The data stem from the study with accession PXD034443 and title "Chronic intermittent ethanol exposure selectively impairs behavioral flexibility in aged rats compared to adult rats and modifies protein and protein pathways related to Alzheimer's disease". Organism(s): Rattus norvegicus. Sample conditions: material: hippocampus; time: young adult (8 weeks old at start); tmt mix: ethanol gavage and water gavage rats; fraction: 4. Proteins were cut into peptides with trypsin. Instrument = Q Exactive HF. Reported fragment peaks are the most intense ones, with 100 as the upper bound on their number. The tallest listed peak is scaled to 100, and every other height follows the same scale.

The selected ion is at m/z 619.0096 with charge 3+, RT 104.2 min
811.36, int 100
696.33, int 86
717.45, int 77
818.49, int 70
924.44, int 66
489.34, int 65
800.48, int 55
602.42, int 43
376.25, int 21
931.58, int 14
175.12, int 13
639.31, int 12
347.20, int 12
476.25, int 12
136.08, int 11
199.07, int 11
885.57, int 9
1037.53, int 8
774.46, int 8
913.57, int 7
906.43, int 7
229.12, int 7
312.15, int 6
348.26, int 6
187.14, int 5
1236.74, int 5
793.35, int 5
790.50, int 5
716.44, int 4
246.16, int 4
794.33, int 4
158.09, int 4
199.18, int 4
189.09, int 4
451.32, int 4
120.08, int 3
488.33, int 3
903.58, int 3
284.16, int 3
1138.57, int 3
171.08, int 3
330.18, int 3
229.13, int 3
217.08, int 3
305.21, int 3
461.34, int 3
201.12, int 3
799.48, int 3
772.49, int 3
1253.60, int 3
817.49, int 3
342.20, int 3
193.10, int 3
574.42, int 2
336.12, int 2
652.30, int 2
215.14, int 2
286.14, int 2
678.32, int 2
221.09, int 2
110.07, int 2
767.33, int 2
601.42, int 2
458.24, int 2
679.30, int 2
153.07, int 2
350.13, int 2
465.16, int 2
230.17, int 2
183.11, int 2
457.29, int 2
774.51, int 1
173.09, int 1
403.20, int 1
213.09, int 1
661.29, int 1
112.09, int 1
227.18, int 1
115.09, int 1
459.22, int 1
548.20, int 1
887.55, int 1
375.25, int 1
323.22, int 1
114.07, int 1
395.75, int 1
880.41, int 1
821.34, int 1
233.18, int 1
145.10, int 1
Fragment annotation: 112.09 (R-NH3 immonium), 136.08 (Y immonium), 145.10 (int(TA-CO)), 158.09 (y1-NH3), 173.09 (int(TA)), 175.12 (y1), 187.14 (int(TL-CO)), 189.09 (int(DT-CO)), 193.10 (int(GY-CO)), 199.07 (int(DT-H2O)), 199.18 (int(LI-CO)), 201.12 (int(ID-CO)), 215.14 (int(TL)), 217.08 (int(DT)), 221.09 (int(GY)), 227.18 (int(LI)), 229.12 (int(ID)), 229.13 (y2-NH3), 246.16 (y2), 286.14 (int(LDG)), 305.21 (cleaved tag), 330.18 (y3-NH3), 336.12 (int(DGY)), 342.20 (int(LID)), 347.20 (y3), 348.26 (a1), 350.13 (int(GYE)), 376.25 (b1), 458.24 (y4-H2O), 459.22 (y4-NH3), 461.34 (a2), 465.16 (int(DGYE)), 476.25 (y4), 489.34 (b2), 574.42 (a3), 602.42 (b3), 639.31 (y5), 678.32 (y6-H2O), 679.30 (y6-NH3), 696.33 (y6), 717.45 (b4), 790.50 (a5), 793.35 (y7-H2O), 794.33 (y7-NH3), 800.48 (b5-H2O), 811.36 (y7), 818.49 (b5), 903.58 (a6), 906.43 (y8-H2O), 913.57 (b6-H2O), 924.44 (y8), 931.58 (b6), 1037.53 (y9), 1138.57 (y10), 1253.60 (y11)
Proposed sequence: (+304.21)-ALIDTLLDGYETAR, 0.99
PTMs: a TMTpro tag on the N-terminus
Calculated monoisotopic mass: 1854.0059 Da
Bonds covered: 13 of 13
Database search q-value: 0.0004
Neutral mass: 1854.007 Da
Order not shown by the fragments: none